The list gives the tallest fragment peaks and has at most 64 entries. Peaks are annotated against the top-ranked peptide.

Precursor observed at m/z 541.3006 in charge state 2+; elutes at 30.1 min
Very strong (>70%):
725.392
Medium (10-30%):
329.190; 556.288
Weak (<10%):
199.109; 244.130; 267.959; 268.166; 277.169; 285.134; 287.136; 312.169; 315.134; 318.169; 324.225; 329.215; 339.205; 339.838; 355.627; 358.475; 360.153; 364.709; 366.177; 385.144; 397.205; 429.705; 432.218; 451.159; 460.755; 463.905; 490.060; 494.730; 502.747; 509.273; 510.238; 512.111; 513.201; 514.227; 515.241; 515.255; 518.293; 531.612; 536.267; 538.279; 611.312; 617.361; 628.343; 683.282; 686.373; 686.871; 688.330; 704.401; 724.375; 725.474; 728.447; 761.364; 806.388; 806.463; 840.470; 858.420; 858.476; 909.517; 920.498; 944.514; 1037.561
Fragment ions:
329.190: y3 +PGR
515.255: y5 +GQ[Deamidated]
628.343: y6 +L
725.392: y7 +P
909.517: y9 +AL
244.130: b3 +TAA
312.169: y3-NH3
611.312: y6-NH3
339.205: b4-H2O
268.166: internal PLG
324.225: internal LPL
397.205: internal PLGQ[Deamidated]
Best candidate: TAALPLGQ[Deamidated]PGR, probability 0.95
Modified residues: deamidation on Q8
Explained intensity: 47%
Backbone bonds with an ion: 6 of 10
Protein's organism: Caulobacter vibrioides
Order not shown by the fragments: T1-A2, G7-Q8, P9-R11

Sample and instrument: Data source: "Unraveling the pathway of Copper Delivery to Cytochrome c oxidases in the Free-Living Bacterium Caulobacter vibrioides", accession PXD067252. Species sampled: Caulobacter vibrioides NA1000. Sample conditions: strain: NA1000; material: whole cells. Cleavage enzyme: trypsin. What were the spectra measured on? timsTOF Pro.